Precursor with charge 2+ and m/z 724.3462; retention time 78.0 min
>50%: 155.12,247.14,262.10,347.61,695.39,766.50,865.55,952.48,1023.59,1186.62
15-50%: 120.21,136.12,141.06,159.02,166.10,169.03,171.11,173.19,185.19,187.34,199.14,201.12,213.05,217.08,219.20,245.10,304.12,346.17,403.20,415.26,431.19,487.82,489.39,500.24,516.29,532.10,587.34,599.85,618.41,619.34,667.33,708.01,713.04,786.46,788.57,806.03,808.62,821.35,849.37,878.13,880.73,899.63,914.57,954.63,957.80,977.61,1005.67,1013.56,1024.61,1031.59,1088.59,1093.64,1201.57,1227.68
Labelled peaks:
- 304.12: y2
- 667.33: y5
- 766.50: y6
- 865.55: y7
- 952.48: y8
- 1023.59: y9
- 1186.62: y10
- 262.10: b2
- 245.10: b2-NH3
- 136.12: Imm-Y
- 1024.61: y9 13C
Putative peptide: FNYASVVEFSER
Conf.: 99%
Modifications: none
Monoisotopic mass: 1446.6779 Da
Error: -0.1 ppm
Matched intensity: 27%
Bond coverage: 7 of 11
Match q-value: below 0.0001
Organism: Mycolicibacterium smegmatis
Residues the ladder does not order: F1-N2, E8-S10, E11-R12

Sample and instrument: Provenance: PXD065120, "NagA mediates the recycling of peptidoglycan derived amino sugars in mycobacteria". The sample analysed here came from Mycolicibacterium smegmatis. The sample: material: whole cells; medium: Middlebrook 7H9; time: mid-exponential phase (OD600 0.8); genotype: wild type. Cleavage enzyme: trypsin. For these measurements the instrument was Orbitrap Fusion. The fragment scans are low resolution (about ±0.5 m/z).